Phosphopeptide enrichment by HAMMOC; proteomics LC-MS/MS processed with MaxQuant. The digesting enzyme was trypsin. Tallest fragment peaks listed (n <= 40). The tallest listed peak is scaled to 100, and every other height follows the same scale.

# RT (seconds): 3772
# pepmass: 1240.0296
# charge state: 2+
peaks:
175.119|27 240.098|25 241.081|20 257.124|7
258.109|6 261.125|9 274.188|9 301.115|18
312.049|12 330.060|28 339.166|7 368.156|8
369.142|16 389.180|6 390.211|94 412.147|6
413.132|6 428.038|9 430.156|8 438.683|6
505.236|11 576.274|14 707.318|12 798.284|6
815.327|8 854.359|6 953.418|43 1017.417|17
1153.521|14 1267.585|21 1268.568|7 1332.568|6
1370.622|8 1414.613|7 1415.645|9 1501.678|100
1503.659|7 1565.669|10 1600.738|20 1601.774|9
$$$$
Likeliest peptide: DGQEEQQVSFNSIYM[Oxidation]MADSGAR [low]; or NGEEEQQVSFNSIYM[Oxidation]MADSGAR [low]
Interpreted peaks (best match): y1 175.119; y4 390.211; y5 505.236; y6 576.274; y7 707.318; y8 854.359; y9 1017.417; y14 1565.669; b3 301.115; b4 430.156; b7 815.327; y9-CH4SO 953.418; y12-CH4SO 1267.585; y14-CH4SO 1501.678; y15-CH4SO 1600.738; b4-H2O 412.147; b4-NH3 413.132; b7-NH3 798.284